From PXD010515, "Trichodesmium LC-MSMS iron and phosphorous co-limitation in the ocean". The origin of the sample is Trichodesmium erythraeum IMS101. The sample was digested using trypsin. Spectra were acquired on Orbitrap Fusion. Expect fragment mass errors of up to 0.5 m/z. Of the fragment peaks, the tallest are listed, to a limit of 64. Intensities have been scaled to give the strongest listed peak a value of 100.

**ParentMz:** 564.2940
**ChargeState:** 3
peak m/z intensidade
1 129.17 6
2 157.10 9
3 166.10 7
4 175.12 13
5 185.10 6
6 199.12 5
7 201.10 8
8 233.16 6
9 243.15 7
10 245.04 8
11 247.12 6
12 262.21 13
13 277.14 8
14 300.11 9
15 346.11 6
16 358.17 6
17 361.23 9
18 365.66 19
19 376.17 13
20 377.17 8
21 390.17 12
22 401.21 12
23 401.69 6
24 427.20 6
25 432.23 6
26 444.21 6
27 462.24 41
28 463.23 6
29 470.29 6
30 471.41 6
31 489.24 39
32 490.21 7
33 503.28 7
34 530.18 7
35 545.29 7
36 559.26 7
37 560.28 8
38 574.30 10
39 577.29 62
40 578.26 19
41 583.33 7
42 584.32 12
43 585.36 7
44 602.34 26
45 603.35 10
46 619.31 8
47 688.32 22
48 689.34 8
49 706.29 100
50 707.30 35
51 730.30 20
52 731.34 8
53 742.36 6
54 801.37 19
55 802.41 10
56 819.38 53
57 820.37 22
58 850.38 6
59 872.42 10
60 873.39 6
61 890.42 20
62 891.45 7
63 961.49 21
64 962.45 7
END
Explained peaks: 175.12: y1 +R | 262.21: y2 +S | 361.23: y3 +V | 462.24: y4 +T | 577.29: y5 +D | 706.29: y6 +E | 819.38: y7 +I | 890.42: y8 +A | 961.49: y9 +A | 545.29: y10^2 +Q | 247.12: b2 +VM(ox) | 376.17: b3 +E | 489.24: b4 +L | 602.34: b5 +L | 730.30: b6 +Q | 365.66: b6^2 | 801.37: b7 +A | 872.42: b8 +A | 157.10: y1-18 | 444.21: y4-18 | 559.26: y5-18 | 560.28: y5-17 | 688.32: y6-18 | 358.17: b3-18 | 584.32: b5-18 | 574.30: a5 | 245.04: y2-17 or b4^2 | 401.21: b7^2 or y7-18^2 | 463.23: y4 iso1 | 490.21: b4 iso1 | 578.26: y5 iso1 | 603.35: b5 iso1 | 707.30: y6 iso1 | 731.34: b6 iso1 | 802.41: b7 iso1 | 820.37: y7 iso1 | 891.45: y8 iso1 | 962.45: y9 iso1
Best match: VM(ox)ELLQAAIEDTVSR
P(correct): 0.99
PTMs: oxidation on M2 | Calculated monoisotopic mass: 1689.8607 Da | Mass error: -0.3 ppm | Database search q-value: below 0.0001 | Species: Trichodesmium erythraeum | Observed mass: 1689.860 Da